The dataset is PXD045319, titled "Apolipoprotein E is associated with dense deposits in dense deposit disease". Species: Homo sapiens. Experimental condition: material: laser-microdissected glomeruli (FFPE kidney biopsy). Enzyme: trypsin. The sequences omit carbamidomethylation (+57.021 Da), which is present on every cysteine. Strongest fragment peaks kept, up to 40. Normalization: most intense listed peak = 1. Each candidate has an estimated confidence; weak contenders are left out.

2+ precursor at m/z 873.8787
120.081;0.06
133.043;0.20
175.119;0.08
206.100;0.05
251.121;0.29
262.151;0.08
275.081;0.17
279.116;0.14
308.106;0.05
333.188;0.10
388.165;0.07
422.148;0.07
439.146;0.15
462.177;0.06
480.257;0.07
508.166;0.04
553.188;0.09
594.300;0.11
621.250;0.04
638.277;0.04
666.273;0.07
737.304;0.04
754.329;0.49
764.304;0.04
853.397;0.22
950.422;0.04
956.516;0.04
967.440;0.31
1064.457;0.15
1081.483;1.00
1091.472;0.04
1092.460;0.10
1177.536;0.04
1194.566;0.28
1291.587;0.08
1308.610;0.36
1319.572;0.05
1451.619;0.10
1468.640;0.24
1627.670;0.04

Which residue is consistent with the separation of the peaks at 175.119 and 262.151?
Observed 87.032, residue mass 87.032, matched to serine (S).

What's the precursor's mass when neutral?
1745.743 Da, which is the difference m/z − 1.00728 multiplied by 2.

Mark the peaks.
175.119 = y1 +R, 262.151 = y2 +S, 333.188 = y3 +A, 480.257 = y4 +F, 594.300 = y5 +N, 754.329 = y6 +C, 853.397 = y7 +V, 967.440 = y8 +N, 1081.483 = y9 +N, 1194.566 = y10 +I, 1308.610 = y11 +N, 1468.640 = y12 +C, 279.116 = b2 +MF, 439.146 = b3 +C, 553.188 = b4 +N, 666.273 = b5 +I, 737.304 = y6-NH3, 950.422 = y8-NH3, 1064.457 = y9-NH3, 1177.536 = y10-NH3, 1291.587 = y11-NH3, 1451.619 = y12-NH3, 251.121 = a2, 638.277 = a5, 275.081 = internal-CN, 308.106 = internal-FC, 388.165 = internal-CNI, 422.148 = internal-FCN, 120.081 = immonium F, 133.043 = immonium C(cam)

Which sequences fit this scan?
MFCNINNVCNFASR
How sure: almost certain
Also possible: nothing close

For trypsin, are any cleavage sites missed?
Missed sites: 0.